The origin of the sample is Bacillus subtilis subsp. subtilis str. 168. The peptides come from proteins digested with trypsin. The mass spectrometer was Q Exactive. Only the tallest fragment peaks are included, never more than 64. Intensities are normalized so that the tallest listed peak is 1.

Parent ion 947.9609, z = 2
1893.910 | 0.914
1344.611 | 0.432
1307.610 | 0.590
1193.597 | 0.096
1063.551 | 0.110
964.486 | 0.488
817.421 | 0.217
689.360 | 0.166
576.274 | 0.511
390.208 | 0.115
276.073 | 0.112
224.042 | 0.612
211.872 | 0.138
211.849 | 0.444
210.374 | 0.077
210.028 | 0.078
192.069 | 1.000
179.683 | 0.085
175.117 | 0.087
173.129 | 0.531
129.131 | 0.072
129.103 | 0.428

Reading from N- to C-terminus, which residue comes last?
Residue: arginine (R).

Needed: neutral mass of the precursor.
In daltons, 1893.907, from (m/z − 1.00728) × 2.

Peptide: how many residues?
Its length is 17 residues.

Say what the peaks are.
175.117  y1
390.208  y3
576.274  y5
689.360  y6
817.421  y7
964.486  y8
1063.551  y9
1307.610  y11
173.129  a2

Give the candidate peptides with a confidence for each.
TVDGSKDEVFQIGEQSR
Estimated confidence: near certain

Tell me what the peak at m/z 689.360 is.
Ion: y6. m/z: 689.360. Corresponds to the last 6 residues (IGEQSR), charge 1+.

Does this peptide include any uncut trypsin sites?
The peptide has 1, after K6.

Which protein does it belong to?
Signal transduction histidine-protein kinase/phosphatase DegS (degS, P13799), residues 21 to 37.

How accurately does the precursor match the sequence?
Error in ppm: +0.2 (calculated m/z 947.9607).